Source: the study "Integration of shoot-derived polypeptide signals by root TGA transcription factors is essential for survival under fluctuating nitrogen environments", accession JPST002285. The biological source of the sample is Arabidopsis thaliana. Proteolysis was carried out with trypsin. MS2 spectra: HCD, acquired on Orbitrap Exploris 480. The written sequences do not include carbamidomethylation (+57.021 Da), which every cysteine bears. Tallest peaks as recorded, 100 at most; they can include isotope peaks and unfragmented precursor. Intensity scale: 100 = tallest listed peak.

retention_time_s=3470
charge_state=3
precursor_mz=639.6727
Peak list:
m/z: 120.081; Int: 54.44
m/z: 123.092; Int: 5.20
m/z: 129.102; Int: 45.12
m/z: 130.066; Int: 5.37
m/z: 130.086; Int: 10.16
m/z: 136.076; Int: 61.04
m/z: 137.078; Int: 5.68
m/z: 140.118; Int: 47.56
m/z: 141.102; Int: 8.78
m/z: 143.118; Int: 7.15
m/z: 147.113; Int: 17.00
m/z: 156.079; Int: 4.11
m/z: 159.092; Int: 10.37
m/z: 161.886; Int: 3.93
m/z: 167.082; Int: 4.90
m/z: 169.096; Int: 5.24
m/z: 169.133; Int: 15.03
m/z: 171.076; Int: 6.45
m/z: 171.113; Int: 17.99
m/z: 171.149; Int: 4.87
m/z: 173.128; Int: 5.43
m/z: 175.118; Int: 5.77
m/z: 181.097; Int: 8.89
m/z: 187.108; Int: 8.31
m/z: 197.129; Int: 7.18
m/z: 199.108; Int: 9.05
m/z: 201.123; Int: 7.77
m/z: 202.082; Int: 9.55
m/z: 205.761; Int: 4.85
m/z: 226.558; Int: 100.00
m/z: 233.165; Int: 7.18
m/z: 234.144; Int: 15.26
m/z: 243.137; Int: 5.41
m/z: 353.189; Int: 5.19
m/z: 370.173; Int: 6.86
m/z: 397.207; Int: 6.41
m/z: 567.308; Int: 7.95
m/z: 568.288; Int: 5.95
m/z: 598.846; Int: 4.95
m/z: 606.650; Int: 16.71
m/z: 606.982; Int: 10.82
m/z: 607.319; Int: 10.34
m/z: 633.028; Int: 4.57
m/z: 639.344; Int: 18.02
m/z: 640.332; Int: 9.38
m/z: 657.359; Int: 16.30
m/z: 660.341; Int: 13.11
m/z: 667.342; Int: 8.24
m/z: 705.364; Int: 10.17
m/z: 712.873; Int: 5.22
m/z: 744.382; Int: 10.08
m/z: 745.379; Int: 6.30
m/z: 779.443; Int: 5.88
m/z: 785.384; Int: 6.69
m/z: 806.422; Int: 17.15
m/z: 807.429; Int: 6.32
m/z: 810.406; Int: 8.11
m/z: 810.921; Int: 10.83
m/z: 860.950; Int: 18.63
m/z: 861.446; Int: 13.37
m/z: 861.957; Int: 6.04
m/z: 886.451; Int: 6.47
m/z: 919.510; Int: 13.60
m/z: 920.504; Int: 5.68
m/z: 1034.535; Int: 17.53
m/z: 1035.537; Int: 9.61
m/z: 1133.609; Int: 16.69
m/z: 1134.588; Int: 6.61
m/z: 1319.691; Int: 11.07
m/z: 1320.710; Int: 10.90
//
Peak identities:
m/z 147.113: y1+ +K
m/z 705.364: y5+
m/z 353.189: y5++
m/z 806.422: y6+ +T
m/z 919.510: y7+ +L
m/z 1034.535: y8+ +D
m/z 1133.609: y9+ +V
m/z 567.308: y9++
m/z 1319.691: y11+ +SV
m/z 660.341: y11++
m/z 860.950: y15++
m/z 606.650: y16+++ +P
m/z 197.129: b2+ +VP
m/z 129.102: y1-H2O+
m/z 130.086: y1-NH3+
m/z 130.066: y2-NH3++
m/z 667.342: b7-H2O+
m/z 169.133: a2+
m/z 606.982: y16+++ iso1
m/z 607.319: y16+++ iso2
m/z 807.429: y6+ iso1
m/z 861.446: y15++ iso1
m/z 1035.537: y8+ iso1
Proposed sequence: VPTSNVSVVDLTCRLEK (very strong)
Modifications: only the fixed ones; Formula: C81H141N23O28S; Precursor mass error: -3.9 ppm; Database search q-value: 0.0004; Stretches of unproven order: T3-V6, S7-V8, C13-E16